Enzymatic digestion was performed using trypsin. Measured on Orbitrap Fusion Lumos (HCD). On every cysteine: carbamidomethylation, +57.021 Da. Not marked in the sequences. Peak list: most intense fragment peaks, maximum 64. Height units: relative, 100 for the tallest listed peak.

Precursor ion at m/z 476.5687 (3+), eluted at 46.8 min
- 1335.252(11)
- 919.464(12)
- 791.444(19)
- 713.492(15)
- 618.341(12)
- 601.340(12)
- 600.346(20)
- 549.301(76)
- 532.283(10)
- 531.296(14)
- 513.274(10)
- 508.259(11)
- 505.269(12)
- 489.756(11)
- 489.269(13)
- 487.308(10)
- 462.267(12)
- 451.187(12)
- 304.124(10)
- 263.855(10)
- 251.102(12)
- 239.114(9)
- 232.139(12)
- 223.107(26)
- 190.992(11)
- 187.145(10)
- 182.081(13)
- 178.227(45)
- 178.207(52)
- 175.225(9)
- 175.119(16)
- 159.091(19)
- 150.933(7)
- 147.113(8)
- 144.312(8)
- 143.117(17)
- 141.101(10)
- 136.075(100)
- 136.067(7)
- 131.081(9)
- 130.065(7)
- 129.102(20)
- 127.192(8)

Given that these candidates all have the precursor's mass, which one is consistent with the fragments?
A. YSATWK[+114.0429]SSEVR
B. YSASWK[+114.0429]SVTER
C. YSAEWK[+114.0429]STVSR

Answer: C (YSAEWK[+114.0429]STVSR). Matched ions (b and y): 2 for A, 2 for B and 7 for C.

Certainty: 0.99
Annotated peaks: Imm-Y 136.075; Imm-W 159.091; y1 175.119; a2 223.107; b2 251.102; b3-H2O 304.124; b4 451.187; y4 462.267; y7^2+ 489.269; y5-H2O 531.296; y5 549.301; y6 791.444